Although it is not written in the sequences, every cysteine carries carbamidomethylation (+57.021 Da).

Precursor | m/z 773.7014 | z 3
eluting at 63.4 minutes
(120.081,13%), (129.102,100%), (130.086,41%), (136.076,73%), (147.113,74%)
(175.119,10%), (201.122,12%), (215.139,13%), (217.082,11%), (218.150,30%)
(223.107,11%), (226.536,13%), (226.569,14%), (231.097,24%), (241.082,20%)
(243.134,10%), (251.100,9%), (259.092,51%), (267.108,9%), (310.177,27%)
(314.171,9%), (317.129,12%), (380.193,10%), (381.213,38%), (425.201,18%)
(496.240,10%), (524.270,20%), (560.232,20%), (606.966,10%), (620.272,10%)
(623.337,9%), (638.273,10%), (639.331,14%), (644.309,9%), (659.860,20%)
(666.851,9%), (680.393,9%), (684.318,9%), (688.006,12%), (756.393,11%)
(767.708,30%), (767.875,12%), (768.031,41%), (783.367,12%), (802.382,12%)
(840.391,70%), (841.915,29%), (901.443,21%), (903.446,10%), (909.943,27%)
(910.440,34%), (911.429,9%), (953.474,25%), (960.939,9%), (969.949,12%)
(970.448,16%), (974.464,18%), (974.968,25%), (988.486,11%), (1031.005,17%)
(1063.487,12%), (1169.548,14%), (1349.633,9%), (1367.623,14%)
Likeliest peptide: EEIEHFSDRYKEFIDYAK (0.99)
Theoretical neutral mass: 2318.0855 Da | Explained intensity: 59% | Bonds covered: 11 of 17 | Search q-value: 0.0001 | Source protein: M18 family aminopeptidase (Ferpe_0782, H9UBK6) | Protein positions: 14-31 | Organism: Fervidobacterium pennivorans | Observed mass: 2318.082 Da | Order not fixed by the main ion series: S7-D8, R9-E12, F13-I14
Peak annotations: 120.08 is Imm-F | 129.10 is y1-18 | 130.09 is y1-17 | 136.08 is Imm-Y | 147.11 is y1 | 201.12 is y2-17 | 215.14 is EI-28 internal | 218.15 is y2 | 231.10 is a2 | 241.08 is b2-18 | 243.13 is EI internal | 259.09 is b2 | 267.11 is EH internal | 380.19 is IEH internal | 381.21 is y3 | 496.24 is y4 | 620.27 is b5-18 | 638.27 is b5 | 666.85 is y10(2+) | 756.39 is y6 | 767.88 is y12(2+) | 768.03 is precursor-17(3+) | 909.94 is y14(2+) | 910.44 is y14(2+) M+1 | 960.94 is b15-18(2+) | 969.95 is b15(2+) | 970.45 is b15(2+) M+1 | 974.46 is y15(2+) | 974.97 is y15(2+) M+1 | 1031.01 is y16(2+)

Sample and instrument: The specimen is from Fervidobacterium pennivorans DSM 9078. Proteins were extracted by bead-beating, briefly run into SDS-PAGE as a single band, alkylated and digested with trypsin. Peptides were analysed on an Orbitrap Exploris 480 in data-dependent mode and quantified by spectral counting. The sample: strain: DSM 9078; genome: CP003260. Digestion of the proteins employed trypsin. These spectra were measured on Orbitrap Exploris 480.